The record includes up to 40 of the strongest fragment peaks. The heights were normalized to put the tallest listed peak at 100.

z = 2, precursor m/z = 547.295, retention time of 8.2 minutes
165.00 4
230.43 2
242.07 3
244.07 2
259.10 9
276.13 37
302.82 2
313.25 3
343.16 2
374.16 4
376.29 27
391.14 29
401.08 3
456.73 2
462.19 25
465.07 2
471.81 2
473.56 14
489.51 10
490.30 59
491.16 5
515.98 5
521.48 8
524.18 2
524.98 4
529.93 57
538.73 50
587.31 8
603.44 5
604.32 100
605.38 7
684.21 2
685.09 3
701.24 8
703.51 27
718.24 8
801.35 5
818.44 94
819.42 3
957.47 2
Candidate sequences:
#1 FQDVNNK(tmt) [0.99]
PTMs: a TMT 6/10/11-plex tag on K7 | Chemical formula: C45[13C]4H77N12[15N]O15 | Calculated monoisotopic mass: 1092.5767 Da | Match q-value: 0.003 | Residues the ladder does not order: none
Assigned peaks: b2-NH3+ = 259.10, b2+ = 276.13, b3-NH3+ = 374.16, y1+ = 376.29, b3+ = 391.14, a4+ = 462.19, y6++ = 473.56, y2+ = 490.30, y2+ 13C = 491.16, y3-NH3+ or b5-NH3+ = 587.31, y3+ = 604.32, y3+ 13C = 605.38, b6-NH3+ = 701.24, y4+ = 703.51, b6+ = 718.24, y5-NH3+ = 801.35, y5+ = 818.44, y5+ 13C = 819.42

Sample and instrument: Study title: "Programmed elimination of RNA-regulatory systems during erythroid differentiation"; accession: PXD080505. Organisms in this study: Homo sapiens and Mus musculus. Protease used: trypsin. Peptide fragmentation: CID. Fragment m/z values are accurate only to about 0.5.